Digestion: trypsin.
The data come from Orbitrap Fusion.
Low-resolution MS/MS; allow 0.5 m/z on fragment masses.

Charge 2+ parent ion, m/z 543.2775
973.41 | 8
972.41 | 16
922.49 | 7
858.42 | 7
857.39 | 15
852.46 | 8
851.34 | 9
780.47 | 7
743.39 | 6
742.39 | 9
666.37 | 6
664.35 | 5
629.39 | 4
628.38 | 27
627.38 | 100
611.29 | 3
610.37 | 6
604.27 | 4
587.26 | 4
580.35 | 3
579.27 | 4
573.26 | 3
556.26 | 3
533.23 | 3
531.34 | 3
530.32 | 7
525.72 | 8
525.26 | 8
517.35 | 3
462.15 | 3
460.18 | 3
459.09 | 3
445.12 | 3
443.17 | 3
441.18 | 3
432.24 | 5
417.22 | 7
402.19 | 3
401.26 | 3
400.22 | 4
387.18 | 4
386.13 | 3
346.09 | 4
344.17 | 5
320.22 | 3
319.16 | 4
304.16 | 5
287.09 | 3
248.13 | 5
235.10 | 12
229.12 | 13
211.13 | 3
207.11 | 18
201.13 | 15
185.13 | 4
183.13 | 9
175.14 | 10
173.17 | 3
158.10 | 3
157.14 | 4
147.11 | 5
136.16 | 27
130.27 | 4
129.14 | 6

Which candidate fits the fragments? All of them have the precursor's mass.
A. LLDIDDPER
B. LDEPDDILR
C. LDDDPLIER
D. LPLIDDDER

(C)

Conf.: confident
Fragment assignments: 175.14 (y1) | 304.16 (y2) | 417.22 (y3) | 530.32 (y4) | 627.38 (y5) | 742.39 (y6) | 857.39 (y7) | 972.41 (y8) | 229.12 (b2) | 344.17 (b3) | 459.09 (b4) | 556.26 (b5) | 157.14 (y1-H2O) | 287.09 (y2-NH3) | 400.22 (y3-NH3) | 610.37 (y5-NH3) | 211.13 (b2-H2O) | 441.18 (b4-H2O) | 201.13 (a2) | 628.38 (y5 13C) | 858.42 (y7 13C) | 973.41 (y8 13C)